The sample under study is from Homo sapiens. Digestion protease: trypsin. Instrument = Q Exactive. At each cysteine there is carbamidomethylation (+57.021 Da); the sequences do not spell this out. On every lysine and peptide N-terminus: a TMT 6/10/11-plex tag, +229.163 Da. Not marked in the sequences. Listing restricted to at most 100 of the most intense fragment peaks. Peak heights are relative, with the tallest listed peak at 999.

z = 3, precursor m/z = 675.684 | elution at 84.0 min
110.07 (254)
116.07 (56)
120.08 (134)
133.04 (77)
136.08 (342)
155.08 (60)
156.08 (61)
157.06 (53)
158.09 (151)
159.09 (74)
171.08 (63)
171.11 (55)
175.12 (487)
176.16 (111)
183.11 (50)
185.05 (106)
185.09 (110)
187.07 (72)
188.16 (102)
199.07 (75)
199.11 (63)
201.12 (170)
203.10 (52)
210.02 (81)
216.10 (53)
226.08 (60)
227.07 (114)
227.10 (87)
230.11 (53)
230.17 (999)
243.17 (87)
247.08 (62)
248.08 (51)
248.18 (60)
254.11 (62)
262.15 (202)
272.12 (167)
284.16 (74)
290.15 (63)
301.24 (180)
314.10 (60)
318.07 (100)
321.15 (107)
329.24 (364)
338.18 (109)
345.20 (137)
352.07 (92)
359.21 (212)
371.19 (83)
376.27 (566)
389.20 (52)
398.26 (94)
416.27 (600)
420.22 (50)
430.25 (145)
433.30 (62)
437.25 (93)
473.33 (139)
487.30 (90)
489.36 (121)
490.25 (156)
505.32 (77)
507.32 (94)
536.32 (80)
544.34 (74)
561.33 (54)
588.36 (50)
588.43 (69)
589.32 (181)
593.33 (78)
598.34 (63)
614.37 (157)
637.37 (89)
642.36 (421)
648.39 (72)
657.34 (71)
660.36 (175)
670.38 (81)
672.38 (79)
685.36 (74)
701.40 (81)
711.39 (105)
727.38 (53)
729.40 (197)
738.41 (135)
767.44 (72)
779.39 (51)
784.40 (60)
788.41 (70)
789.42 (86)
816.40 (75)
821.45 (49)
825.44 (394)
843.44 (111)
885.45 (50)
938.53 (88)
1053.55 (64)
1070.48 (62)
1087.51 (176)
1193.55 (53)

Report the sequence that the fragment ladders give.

Precursor neutral mass is 2024.030 Da (m/z 675.684, charge state 3+).

The y series is read from the C-terminus and starts from water plus a proton (19.018):
y1 175.12: +156.10 = R
y2 338.18: +163.06 = Y
y3 437.25: +99.07 = V
y4 536.32: +99.07 = V
y5 637.37: +101.05 = T
y6 738.41: +101.04 = T
y7 825.44: +87.03 = S
y8 938.53: +113.09 = L/I
y9 1053.55: +115.02 = D
Beyond the last y ion, up to the whole peptide (MH+): 971.49 = a stretch of undetermined residues

b series read N-terminus first; origin at a proton (1.007):
b1 329.24: +328.23 = V with the terminal +229.16
b2 416.27: +87.03 = S
b4 642.36: +226.09 = a gap consistent with E + P
b5 729.40: +87.04 = S
b6 843.44: +114.04 = N
b8 1087.51: +244.07 = a gap consistent with D + E, or M(+15.99) + P

Joining the ladders at b 843.44 and y 1053.55: 129.05 = E

These singly charged ions give only part of the sequence: VS<226.09>SNEDLSTTVVYR. Read L as L or I.

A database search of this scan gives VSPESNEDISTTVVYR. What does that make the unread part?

226.09 = PE (calculated 226.095)
The peptide's calculated mass is 2024.027 Da.

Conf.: 0.99
Assignments: 136.08 [immonium Y], 158.09 [y1-NH3], 175.12 [y1], 230.17 [cleaved tag], 301.24 [a1], 321.15 [y2-NH3], 329.24 [b1], 338.18 [y2], 389.20 [internal-STTV], 398.26 [b2-H2O], 416.27 [b2], 420.22 [y3-NH3], 437.25 [y3], 536.32 [y4], 614.37 [a4], 637.37 [y5], 642.36 [b4], 701.40 [a5], 711.39 [b5-H2O], 729.40 [b5], 738.41 [y6], 825.44 [y7], 843.44 [b6], 938.53 [y8], 1053.55 [y9], 1070.48 [b8-NH3], 1087.51 [b8]